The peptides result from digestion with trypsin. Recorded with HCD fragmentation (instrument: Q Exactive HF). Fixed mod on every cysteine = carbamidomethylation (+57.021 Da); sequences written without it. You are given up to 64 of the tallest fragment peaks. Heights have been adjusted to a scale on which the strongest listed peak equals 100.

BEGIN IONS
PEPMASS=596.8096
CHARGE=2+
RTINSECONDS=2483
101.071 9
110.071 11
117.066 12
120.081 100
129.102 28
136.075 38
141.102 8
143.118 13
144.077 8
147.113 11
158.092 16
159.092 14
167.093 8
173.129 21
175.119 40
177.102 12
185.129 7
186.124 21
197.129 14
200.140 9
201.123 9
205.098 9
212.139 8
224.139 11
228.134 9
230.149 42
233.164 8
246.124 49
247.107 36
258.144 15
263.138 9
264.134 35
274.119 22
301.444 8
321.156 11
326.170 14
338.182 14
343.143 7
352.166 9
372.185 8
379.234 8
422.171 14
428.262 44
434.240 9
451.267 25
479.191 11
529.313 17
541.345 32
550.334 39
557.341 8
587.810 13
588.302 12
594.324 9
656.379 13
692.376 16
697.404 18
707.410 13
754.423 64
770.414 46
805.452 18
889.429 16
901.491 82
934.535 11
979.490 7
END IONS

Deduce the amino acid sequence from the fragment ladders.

Precursor m/z 596.8096, charge 2+, neutral mass 1191.605 Da.

y-ion series, C-terminus onward, starting at 19.018 (water plus a proton):
y1 175.119: +156.101 = R
y2 338.182: +163.063 = Y
y3 451.267: +113.085 = L/I
y4 550.334: +99.067 = V
y5 697.404: +147.070 = F
y6 754.423: +57.019 = G
y7 901.491: +147.068 = F
Beyond the last y ion, up to the whole peptide (MH+): 291.12 = perhaps Q + Y (order unknown)

Combined: {291.12}FGFVLYR. These steps give only the mass of each gap. L is written for L/I.

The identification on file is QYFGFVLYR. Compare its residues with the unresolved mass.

291.12 Da is QY, whose residues add up to 291.122.
Its calculated mass is 1191.608 Da, and the precursor gives 1191.605.

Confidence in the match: very high, 99%
Fragment annotation: 120.081 = immonium F; 901.491 = y7; 754.423 = y6; 175.119 = y1; 550.334 = y4; 136.075 = immonium Y; 264.134 = a2; 451.267 = y3; 274.119 = b2-H2O; 697.404 = y5; 158.092 = y1-NH3; 422.171 = b3-NH3; 338.182 = y2; 587.810 = parent-H2O^2; 177.102 = int FG-CO; 588.302 = parent-NH3^2; 321.156 = y2-NH3; 479.191 = b4-NH3; 205.098 = int FG; 352.166 = int FGF; 101.071 = a1; 434.240 = y3-NH3